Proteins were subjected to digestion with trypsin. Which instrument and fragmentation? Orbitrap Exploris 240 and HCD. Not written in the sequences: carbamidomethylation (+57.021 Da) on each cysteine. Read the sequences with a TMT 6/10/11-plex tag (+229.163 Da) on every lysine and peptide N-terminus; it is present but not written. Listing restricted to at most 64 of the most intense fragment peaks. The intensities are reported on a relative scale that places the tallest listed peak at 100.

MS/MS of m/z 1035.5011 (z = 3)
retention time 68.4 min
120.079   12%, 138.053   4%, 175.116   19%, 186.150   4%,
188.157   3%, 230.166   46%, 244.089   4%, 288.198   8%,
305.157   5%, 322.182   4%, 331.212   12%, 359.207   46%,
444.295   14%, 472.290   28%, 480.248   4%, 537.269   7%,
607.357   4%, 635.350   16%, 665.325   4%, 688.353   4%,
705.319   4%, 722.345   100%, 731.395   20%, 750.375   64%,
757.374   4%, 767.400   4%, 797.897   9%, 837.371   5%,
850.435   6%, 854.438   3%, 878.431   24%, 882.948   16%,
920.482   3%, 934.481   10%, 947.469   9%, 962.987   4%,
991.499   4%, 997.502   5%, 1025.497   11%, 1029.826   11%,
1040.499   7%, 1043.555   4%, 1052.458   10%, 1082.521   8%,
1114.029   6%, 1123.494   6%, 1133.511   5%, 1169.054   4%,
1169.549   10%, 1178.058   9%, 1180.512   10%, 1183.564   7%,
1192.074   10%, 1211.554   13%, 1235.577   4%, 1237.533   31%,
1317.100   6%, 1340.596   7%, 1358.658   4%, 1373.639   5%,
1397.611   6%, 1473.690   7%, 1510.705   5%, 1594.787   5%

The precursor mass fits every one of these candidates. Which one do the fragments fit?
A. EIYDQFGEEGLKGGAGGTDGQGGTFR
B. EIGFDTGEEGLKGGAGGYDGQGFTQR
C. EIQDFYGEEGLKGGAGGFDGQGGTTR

EIYDQFGEEGLKGGAGGTDGQGGTFR, choice A. How many b and y ions does each candidate match? 34 for A, 4 for B and 21 for C.

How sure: 0.99
What each peak is: 120.079 (immonium F) | 175.116 (y1) | 230.166 (intact tag) | 244.089 (internal DQ) | 305.157 (y2-NH3) | 322.182 (y2) | 331.212 (a1) | 359.207 (b1) | 444.295 (a2) | 472.290 (b2) | 480.248 (y4) | 537.269 (y5) | 607.357 (a3) | 635.350 (b3) | 665.325 (y6) | 705.319 (y7-NH3) | 722.345 (y7) | 750.375 (b4) | 797.897 (y15 2+) | 837.371 (y8) | 850.435 (a5) | 854.438 (y16 2+) | 878.431 (b5) | 882.948 (y17 2+) | 934.481 (b12 2+) | 947.469 (y18 2+) | 962.987 (b13 2+) | 991.499 (b14 2+) | 997.502 (a6) | 1025.497 (b6) | 1029.826 (prec-NH3 3+) | 1040.499 (y20 2+) | 1052.458 (y11) | 1082.521 (b7) | 1114.029 (y21 2+) | 1123.494 (y12) | 1169.054 (y22-H2O 2+) | 1169.549 (y22-NH3 2+) | 1178.058 (y22 2+) | 1180.512 (y13) | 1183.564 (b19-NH3 2+) | 1192.074 (b19 2+) | 1211.554 (b8) | 1235.577 (y23 2+) | 1237.533 (y14) | 1317.100 (y24 2+) | 1340.596 (b9) | 1373.639 (y25 2+) | 1397.611 (b10) | 1510.705 (b11) | 1594.787 (y15)